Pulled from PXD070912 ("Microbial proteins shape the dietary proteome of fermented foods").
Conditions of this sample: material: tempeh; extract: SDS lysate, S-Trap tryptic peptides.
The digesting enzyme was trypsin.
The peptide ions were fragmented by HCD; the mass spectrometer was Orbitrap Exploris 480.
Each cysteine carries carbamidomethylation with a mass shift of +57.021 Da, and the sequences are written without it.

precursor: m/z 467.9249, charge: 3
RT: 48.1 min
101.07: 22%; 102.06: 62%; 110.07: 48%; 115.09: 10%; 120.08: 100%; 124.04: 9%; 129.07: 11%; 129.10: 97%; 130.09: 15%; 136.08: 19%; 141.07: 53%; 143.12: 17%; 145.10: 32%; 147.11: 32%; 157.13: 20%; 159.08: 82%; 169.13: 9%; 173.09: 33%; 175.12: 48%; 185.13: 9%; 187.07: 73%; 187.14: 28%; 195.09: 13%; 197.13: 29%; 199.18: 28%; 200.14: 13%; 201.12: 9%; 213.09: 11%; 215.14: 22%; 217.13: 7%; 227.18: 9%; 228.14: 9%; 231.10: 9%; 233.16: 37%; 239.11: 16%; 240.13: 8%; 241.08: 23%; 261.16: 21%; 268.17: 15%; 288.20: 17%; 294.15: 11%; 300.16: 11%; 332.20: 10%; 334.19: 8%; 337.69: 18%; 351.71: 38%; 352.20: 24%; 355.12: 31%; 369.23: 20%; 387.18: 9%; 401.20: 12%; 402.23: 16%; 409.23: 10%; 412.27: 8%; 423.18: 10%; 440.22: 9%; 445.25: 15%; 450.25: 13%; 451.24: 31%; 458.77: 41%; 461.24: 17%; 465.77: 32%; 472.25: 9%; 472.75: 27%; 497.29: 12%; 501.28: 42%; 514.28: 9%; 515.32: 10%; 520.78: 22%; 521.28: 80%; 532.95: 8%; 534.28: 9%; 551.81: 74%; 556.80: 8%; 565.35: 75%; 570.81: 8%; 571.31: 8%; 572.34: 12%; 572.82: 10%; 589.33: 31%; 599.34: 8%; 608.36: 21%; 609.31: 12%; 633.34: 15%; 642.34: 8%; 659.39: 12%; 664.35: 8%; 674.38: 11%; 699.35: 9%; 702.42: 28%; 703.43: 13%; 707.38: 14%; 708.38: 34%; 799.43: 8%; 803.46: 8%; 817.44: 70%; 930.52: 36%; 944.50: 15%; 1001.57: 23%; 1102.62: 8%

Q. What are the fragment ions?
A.
y1 +K	147.11
y3 +GQ	332.20
y4 +E	461.24
y5 +K	589.33
y6 +I	702.42
y6²⁺	351.71
y7 +D	817.44
y7²⁺	409.23
y8 +I	930.52
y8²⁺	465.77
y9 +A	1001.57
y9²⁺	501.28
y10 +T	1102.62
y10²⁺	551.81
y11²⁺ +I	608.36
b2 +GE	187.07
b3 +I	300.16
b4 +T	401.20
y1-H2O	129.10
y1-NH3	130.09
y5-H2O	571.31
y7-H2O	799.43
y11-H2O²⁺	599.34
y12-NH3²⁺	664.35
a2	159.08
immonium Q	101.07
immonium E	102.06

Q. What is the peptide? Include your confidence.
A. {"GEITAIDIKEGQK": "99%"}

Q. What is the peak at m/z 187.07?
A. The peak at m/z 187.07 is b2: the first 2 residues (GE), charge 1+.

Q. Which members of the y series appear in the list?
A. y1, y3, y4, y5, y6, y7, y8, y9, y10 and y11.

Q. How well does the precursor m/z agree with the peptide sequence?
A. The calculated value is m/z 467.9243, and the resulting error is +1.3 ppm.